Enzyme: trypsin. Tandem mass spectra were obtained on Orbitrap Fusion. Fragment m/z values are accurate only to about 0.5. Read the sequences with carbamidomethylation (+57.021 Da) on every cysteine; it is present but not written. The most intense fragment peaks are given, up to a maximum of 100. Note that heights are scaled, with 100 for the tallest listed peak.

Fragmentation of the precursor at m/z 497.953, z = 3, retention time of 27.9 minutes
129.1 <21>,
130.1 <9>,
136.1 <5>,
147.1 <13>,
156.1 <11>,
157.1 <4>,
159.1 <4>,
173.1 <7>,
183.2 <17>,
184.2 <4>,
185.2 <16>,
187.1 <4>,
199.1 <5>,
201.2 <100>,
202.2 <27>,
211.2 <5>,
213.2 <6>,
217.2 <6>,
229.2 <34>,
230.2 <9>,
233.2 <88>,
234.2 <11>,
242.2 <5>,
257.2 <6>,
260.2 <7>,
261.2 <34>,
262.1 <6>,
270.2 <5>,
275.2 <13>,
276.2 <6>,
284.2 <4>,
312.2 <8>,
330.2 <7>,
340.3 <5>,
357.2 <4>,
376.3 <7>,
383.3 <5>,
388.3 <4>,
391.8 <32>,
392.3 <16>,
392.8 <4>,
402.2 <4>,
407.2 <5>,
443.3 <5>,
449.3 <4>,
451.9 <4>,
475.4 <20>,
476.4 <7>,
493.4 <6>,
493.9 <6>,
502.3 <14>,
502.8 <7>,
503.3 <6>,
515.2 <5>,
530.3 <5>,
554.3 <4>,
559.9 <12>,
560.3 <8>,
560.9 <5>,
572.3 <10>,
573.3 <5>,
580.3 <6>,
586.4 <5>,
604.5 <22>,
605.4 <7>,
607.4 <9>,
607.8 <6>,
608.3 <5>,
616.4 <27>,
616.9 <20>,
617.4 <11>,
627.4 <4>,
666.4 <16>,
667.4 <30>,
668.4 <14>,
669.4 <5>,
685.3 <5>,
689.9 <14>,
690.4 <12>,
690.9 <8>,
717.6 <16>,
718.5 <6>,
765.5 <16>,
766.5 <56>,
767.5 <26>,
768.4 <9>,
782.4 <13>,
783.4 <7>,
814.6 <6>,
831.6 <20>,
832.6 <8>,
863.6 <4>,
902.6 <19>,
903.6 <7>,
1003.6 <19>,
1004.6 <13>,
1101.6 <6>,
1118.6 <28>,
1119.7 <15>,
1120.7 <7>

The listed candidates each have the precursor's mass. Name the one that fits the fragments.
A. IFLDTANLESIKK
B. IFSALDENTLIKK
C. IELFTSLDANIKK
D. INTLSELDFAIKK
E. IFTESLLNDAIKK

A

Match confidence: 99%
What each peak is: 129.1 y1-H2O; 147.1 y1; 233.2 a2; 261.2 b2; 275.2 y2; 451.9 y8++; 475.4 y4; 476.4 y4 iso1; 502.3 y9++; 559.9 y10++; 572.3 b5-H2O; 586.4 y5-H2O; 604.5 y5; 605.4 y5 iso1; 607.4 y11-H2O++; 616.4 y11++; 689.9 y12++; 717.6 y6; 718.5 y6 iso1; 814.6 y7-NH3; 831.6 y7; 832.6 y7 iso1; 902.6 y8; 903.6 y8 iso1; 1003.6 y9; 1004.6 y9 iso1; 1118.6 y10; 1119.7 y10 iso1